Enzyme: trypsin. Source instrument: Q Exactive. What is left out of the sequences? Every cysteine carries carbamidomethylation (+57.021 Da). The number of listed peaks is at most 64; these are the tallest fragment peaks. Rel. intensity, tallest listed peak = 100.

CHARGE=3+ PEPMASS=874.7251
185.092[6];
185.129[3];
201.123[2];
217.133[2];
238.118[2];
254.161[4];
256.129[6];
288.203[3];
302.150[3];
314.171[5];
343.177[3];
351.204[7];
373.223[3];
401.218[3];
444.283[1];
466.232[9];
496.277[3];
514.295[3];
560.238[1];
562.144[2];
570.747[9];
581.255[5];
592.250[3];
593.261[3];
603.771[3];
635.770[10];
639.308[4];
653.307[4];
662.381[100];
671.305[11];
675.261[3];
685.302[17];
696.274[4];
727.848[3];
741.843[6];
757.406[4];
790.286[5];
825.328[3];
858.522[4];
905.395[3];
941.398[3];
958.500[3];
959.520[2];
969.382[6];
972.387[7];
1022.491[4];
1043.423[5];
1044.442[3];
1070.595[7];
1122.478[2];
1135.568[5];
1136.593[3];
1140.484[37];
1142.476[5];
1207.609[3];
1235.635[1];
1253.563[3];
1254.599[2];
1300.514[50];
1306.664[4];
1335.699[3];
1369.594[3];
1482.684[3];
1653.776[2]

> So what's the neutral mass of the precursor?
2621.153 Da = 3 × (m/z − 1.00728).

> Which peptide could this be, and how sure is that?
SPAYM[Oxidation]EHHPFGVIPAFEDDDGFK (99%)

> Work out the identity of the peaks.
[(185.092, "b2"), (238.118, "b3-H2O"), (256.129, "b3"), (302.150, "internal PFG"), (351.204, "y3"), (401.218, "internal PFGV"), (466.232, "y4"), (560.238, "internal PAFED"), (570.747, "y10²⁺"), (581.255, "y5"), (635.770, "b11²⁺"), (675.261, "internal PAFEDD"), (685.302, "b12²⁺"), (696.274, "y6"), (741.843, "b13²⁺"), (825.328, "y7"), (905.395, "b8-CH4SO"), (969.382, "b8"), (972.387, "y8"), (1043.423, "y9"), (1122.478, "y10-H2O"), (1140.484, "y10"), (1253.563, "y11"), (1369.594, "b12"), (1482.684, "b13"), (1653.776, "y15")]

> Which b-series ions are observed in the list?
b2, b3, b8, b11, b12 and b13.